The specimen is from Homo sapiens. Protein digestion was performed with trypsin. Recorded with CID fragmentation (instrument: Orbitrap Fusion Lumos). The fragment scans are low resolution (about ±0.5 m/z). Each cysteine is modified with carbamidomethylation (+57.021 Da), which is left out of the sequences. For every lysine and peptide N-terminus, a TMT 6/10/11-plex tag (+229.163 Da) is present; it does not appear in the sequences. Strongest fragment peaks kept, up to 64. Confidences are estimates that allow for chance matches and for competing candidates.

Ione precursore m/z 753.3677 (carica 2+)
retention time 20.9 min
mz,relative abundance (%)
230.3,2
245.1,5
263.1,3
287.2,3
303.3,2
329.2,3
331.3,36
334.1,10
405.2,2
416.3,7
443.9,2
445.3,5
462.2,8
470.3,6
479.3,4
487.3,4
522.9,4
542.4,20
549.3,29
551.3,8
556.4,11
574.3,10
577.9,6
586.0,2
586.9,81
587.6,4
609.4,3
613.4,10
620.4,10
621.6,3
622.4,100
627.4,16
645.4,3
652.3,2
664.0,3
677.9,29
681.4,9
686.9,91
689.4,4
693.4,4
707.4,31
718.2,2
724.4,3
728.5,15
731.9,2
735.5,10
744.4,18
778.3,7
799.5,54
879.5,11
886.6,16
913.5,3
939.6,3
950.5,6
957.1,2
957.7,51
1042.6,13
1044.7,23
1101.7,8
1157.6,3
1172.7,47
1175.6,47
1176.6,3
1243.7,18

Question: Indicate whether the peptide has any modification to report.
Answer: None to report.

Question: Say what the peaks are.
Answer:
y2 +ED: 263.1
y3 +A: 334.1
y4 +A: 405.2
y5 +G: 462.2
y6 +S: 549.3
y7 +A: 620.4
y8 +S: 707.4
y9 +A: 778.3
y10 +T: 879.5
y11 +A: 950.5
y14 +PGA: 1175.6
b1 +T: 331.3
b4 +PGA: 556.4
b5 +A: 627.4
b6 +T: 728.5
b7 +A: 799.5
b8 +S: 886.6
b9 +A: 957.7
b10 +S: 1044.7
b11 +G: 1101.7
b12 +A: 1172.7
b13 +A: 1243.7
y2-H2O: 245.1
y5-NH3: 445.3
y8-H2O: 689.4
y14-H2O: 1157.6
b5-H2O: 609.4
b9-H2O: 939.6
a1: 303.3
prec-H2O(2+): 744.4
y7 13C: 621.6
y14 13C: 1176.6

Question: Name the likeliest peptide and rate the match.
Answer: TPGAATASASGAAED
Confidence: very high

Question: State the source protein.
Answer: Mitochondrial import receptor subunit TOM40 homolog (TOMM40, O96008), residues 57 to 71.

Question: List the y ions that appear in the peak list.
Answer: y2, y3, y4, y5, y6, y7, y8, y9, y10, y11 and y14.

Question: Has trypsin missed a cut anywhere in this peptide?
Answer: No missed sites.

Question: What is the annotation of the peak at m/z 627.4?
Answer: The peak at m/z 627.4 is assigned to b5, which represents the first 5 residues (TPGAA), charge 1+.